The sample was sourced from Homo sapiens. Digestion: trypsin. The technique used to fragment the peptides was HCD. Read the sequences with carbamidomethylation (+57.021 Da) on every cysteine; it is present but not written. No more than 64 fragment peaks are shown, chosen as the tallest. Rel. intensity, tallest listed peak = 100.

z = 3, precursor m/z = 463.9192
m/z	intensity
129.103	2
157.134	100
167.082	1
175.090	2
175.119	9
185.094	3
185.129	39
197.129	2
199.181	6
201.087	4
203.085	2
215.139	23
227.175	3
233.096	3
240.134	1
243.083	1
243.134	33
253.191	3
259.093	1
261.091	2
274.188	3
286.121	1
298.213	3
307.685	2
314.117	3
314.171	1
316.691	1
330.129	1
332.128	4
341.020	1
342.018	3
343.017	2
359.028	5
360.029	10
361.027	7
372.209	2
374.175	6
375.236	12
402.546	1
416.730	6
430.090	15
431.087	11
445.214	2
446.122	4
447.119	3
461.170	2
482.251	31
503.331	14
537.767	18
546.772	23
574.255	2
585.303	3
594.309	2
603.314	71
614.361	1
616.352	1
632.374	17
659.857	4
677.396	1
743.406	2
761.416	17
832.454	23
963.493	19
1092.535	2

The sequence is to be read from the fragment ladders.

Precursor record: m/z 463.9192 | charge 3+ | neutral mass 1388.736 Da.

Start at 19.018 (water plus a proton) and follow the y series from the C-terminus:
y1 175.119: +156.101 = R
y2 274.188: +99.069 = V
y3 375.236: +101.048 = T
y4 503.331: +128.095 = K
y5 632.374: +129.043 = E
y6 761.416: +129.042 = E
y7 832.454: +71.038 = A
y8 963.493: +131.039 = M
y9 1092.535: +129.042 = E
Beyond the last y ion, up to the whole peptide (MH+): 297.21 = a gap, left open

The b series is read from the N-terminus and starts from a proton (1.007):
b2 185.129: +184.122 = possibly A + L/I (order not shown)
b3 298.213: +113.084 = L/I

These singly charged ions give only part of the sequence: [184.122]LEMAEEKTVR. Leu and Ile weigh the same, so both are written L.

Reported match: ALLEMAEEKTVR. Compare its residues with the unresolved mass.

Gap 184.122 -> AL (184.121)
Peptide mass: 1388.733 Da (calculated).

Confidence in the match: 99%
Matched peaks:
a2	157.134
int. MA-CO	175.090
y1	175.119
b2	185.129
int. LL-CO	199.181
int. AE	201.087
int. MA	203.085
int. LE-CO	215.139
int. LL	227.175
int. EM-CO	233.096
int. LE	243.134
int. EE	259.093
int. EM	261.091
y2	274.188
b3	298.213
y5-H2O^2+	307.685
int. EMA-H2O	314.117
y5^2+	316.691
int. AEE	330.129
int. EMA	332.128
y6-H2O^2+	372.209
int. LEM	374.175
y3	375.236
y10^3+	402.546
y7^2+	416.730
int. LEMA	445.214
int. EMAE	461.170
y8^2+	482.251
y4	503.331
y9-H2O^2+	537.767
y9^2+	546.772
y10-H2O^2+	594.309
y10^2+	603.314
y5-H2O	614.361
y5	632.374
y11^2+	659.857
y6-H2O	743.406
y6	761.416
y7	832.454
y8	963.493
y9	1092.535